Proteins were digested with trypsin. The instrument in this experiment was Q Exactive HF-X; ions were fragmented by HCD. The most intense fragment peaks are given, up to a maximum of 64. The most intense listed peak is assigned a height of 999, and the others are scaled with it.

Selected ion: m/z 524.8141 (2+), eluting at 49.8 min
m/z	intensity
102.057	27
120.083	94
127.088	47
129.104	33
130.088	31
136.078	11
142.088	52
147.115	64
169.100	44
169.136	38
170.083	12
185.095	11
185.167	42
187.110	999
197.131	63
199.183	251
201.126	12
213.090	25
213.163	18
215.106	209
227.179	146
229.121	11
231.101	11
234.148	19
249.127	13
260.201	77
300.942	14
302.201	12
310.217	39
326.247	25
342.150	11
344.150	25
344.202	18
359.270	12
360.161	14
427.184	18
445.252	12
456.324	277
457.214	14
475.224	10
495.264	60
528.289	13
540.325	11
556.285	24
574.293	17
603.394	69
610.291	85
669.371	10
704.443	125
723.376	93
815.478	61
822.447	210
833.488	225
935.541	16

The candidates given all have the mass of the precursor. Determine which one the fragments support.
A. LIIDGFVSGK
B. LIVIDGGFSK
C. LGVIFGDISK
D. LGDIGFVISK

B, sequence LIVIDGGFSK.

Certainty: 99%
Fragment assignments: 147.12 (y1); 234.15 (y2); 495.26 (y5); 610.29 (y6); 723.38 (y7); 822.45 (y8); 935.54 (y9); 227.18 (b2); 326.25 (b3); 815.48 (b8); 129.10 (y1-H2O); 130.09 (y1-NH3); 199.18 (a2); 120.08 (imm F)
Looks chimeric with: DVETFPVIK/2 at m/z 524.30, with 215.11 (b2); 260.20 (y2); 344.15 (b3); 359.27 (y3); 456.32 (y4); 603.39 (y5); 704.44 (y6); 833.49 (y7)